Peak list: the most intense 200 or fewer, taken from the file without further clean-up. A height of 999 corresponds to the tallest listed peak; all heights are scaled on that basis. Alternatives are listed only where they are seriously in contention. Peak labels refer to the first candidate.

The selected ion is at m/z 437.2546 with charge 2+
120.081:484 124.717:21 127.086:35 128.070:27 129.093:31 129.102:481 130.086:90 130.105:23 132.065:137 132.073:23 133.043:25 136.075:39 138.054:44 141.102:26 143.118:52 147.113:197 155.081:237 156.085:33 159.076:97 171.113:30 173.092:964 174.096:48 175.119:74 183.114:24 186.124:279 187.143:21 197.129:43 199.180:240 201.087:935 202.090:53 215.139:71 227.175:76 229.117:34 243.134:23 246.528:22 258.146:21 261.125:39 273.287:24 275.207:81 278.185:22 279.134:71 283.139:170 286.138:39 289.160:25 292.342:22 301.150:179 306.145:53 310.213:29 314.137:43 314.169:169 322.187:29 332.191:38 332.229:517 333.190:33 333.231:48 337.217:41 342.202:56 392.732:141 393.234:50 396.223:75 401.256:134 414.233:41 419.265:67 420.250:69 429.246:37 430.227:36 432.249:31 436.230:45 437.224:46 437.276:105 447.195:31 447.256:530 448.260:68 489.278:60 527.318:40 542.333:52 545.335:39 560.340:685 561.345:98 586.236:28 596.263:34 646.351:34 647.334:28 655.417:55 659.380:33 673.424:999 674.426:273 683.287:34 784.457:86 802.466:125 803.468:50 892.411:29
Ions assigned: 147.113 -> y1+; 275.207 -> y2+; 560.340 -> y5+; 673.424 -> y6+; 337.217 -> y6++; 802.466 -> y7+; 201.087 -> b2+; 314.169 -> b3+; 129.102 -> y1-H2O+; 130.086 -> y1-NH3+; 542.333 -> y5-H2O+; 655.417 -> y6-H2O+; 784.457 -> y7-H2O+; 392.732 -> y7-H2O++; 173.092 -> a2+; 215.139 -> internal-EI-CO; 243.134 -> internal-EI; 286.138 -> internal-EGV; 414.233 -> internal-EGVK; 130.105 -> y1-H2O+ M+1; 174.096 -> a2+ M+1; 202.090 -> b2+ M+1; 393.234 -> y7-H2O++ M+1; 561.345 -> y5+ M+1; 674.426 -> y6+ M+1; 803.468 -> y7+ M+1
Best candidate: AEIEGVKK (fairly confident)
Mods: none
Molecular formula: C38H68N10O13
Precursor error: -2.4 ppm
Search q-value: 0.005
From protein: Keratin, type II cytoskeletal 3 (KRT3, P12035)
Protein's organism: Homo sapiens
Residues the ladder does not order: E4-V6

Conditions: Protein digestion was performed with trypsin. The peptide ions were fragmented by HCD; the mass spectrometer was Q Exactive HF.